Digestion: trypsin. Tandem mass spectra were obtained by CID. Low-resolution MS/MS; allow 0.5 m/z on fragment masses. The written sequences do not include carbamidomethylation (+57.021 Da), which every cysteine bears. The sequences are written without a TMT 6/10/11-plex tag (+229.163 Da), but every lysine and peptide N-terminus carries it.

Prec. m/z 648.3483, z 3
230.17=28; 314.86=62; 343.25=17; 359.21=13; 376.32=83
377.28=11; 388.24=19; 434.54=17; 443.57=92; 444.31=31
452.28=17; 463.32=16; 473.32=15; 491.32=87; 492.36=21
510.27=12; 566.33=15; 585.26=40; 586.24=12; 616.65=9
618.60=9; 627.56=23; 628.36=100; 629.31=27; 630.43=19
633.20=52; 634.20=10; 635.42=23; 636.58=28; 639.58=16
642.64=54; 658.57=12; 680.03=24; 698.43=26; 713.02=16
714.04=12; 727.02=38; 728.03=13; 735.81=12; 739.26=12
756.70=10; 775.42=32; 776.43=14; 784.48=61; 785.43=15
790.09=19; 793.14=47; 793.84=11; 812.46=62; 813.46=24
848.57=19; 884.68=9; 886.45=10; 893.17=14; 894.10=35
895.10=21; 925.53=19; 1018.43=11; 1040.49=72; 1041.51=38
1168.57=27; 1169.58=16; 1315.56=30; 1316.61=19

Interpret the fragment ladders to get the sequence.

Given a precursor m/z of 648.3483 and a charge of 3+, the neutral mass equals 1942.023 Da.

From the C-terminus, the y series, with water plus one proton (19.018) as its origin:
y1 376.32: +357.30 = K(+229.16)
y2 491.32: +115.00 = D
y3 628.36: +137.04 = H
y4 775.42: +147.06 = F
y6 1018.43: +243.01 = a gap consistent with D + Q, or E + N, or G + W, or R + S
Delta (MH+ - last y): 924.60 = a stretch that the mass alone does not identify

b ladder, starting at 1.007 for a proton, read from the N-terminus:
b1 359.21: +358.20 = maybe E, after taking off the terminal +229.16
b3 585.26: +226.05 = a gap consistent with E + P, or L/I + L/I
b4 698.43: +113.17 = L/I
b5 812.46: +114.03 = N
b6 925.53: +113.07 = L/I
b7 1040.49: +114.96 = D
b8 1168.57: +128.08 = Q
b9 1315.56: +146.99 = F
Taking water and the last b ion from MH+ leaves 609.46 = a stretch that the mass alone does not identify

Putting the steps together: [358.20][226.05]LNLDQFHDK. This is not a full sequence. Mass does not tell L from I, so L stands for either.

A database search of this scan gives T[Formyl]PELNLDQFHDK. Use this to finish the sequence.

358.20: [TMT6plex]-T[Formyl], 358.206 by calculation
226.05: PE, 226.095 by calculation
Its calculated mass is 1942.020 Da, and the precursor gives 1942.023.

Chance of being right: 0.90
Interpreted peaks: 628.36 -> y3; 491.32 -> y2; 376.32 -> y1; 1040.49 -> b7; 812.46 -> b5; 314.86 -> y3++; 784.48 -> b11++; 642.64 -> parent-H2O+++; 793.14 -> y11++; 585.26 -> b3; 1041.51 -> b7 13C; 727.02 -> b10++; 775.42 -> y4; 1315.56 -> b9; 629.31 -> y3 13C; 1168.57 -> b8; 698.43 -> b4; 813.46 -> b5 13C; 680.03 -> y9++; 492.36 -> y2 13C; 1316.61 -> b9 13C; 388.24 -> y4++; 925.53 -> b6; 452.28 -> y5++; 1169.58 -> b8 13C; 463.32 -> b6++; 473.32 -> y2-H2O; 566.33 -> y7++; 776.43 -> y4 13C; 359.21 -> b1; 658.57 -> b9++; 586.24 -> b3 13C; 1018.43 -> y6; 377.28 -> y1 13C; 886.45 -> y5-NH3